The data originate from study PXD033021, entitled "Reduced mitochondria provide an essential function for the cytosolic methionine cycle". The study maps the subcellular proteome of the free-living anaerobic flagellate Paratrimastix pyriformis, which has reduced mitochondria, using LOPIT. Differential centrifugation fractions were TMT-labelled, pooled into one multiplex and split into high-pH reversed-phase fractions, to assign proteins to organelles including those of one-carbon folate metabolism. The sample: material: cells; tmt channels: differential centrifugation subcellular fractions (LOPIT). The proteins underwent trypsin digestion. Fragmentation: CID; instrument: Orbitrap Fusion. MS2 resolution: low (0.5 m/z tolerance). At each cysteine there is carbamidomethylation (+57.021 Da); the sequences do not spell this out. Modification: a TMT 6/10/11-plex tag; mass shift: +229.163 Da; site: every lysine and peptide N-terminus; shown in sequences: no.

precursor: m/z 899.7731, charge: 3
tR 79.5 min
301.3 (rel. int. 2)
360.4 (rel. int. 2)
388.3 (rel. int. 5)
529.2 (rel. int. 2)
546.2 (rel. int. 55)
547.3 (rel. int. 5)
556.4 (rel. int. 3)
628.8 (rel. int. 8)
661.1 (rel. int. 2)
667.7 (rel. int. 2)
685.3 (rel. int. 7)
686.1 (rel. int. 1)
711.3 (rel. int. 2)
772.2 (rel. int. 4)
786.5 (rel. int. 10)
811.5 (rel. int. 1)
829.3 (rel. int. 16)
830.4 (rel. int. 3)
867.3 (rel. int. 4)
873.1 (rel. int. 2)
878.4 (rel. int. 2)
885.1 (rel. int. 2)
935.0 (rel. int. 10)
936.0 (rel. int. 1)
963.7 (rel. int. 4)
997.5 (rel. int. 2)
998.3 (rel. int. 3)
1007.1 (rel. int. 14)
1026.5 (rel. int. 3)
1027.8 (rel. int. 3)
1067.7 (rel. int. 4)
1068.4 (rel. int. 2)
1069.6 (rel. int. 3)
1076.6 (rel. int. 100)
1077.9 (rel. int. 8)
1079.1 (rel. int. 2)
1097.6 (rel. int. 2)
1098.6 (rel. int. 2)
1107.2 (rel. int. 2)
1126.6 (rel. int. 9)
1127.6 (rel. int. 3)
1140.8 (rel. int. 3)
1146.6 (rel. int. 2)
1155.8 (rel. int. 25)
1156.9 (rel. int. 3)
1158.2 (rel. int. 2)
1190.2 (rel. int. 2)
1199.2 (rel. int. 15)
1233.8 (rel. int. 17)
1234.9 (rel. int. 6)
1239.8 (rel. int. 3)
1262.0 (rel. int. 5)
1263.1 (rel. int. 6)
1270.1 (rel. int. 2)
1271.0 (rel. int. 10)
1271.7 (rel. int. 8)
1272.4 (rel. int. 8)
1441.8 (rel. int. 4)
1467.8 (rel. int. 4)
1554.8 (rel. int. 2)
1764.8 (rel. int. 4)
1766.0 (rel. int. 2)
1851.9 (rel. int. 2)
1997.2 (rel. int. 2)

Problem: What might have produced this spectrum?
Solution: {"ASPAESGPAEWEVATRPADGQEGR": "99%"}

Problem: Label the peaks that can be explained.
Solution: 1076.6 b19 2+, 546.2 y5, 1155.8 y22 2+, 1233.8 b22 2+, 829.3 y8 or b7, 1199.2 y23 2+, 1007.1 y19 2+, 786.5 y14 2+, 935.0 y17 2+ or b16 2+, 1126.6 b10, 628.8 y12 2+, 685.3 b5, 547.3 y5 isotope, 388.3 b2, 1262.0 b23 2+, 963.7 y18 2+, 1067.7 b19-H2O 2+, 1441.8 b12, 1127.6 b10 isotope, 556.4 b4, 1069.6 y10-NH3, 1146.6 y22-H2O 2+, 301.3 b1, 997.5 b9, 1107.2 y21 2+, 1068.4 y10-H2O, 1190.2 y23-H2O 2+

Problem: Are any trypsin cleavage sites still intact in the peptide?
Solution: No, none.

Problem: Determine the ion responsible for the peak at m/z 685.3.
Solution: The ion at m/z 685.3 is b5, corresponding to the first 5 residues (ASPAE), charge 1+.

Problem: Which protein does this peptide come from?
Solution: DRBM domain-containing protein (PAPYR_4979, A0ABQ8UIX2), residues 450 to 473.

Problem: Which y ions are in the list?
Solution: y5, y12, y14, y18, y19, y21, y22 and y23.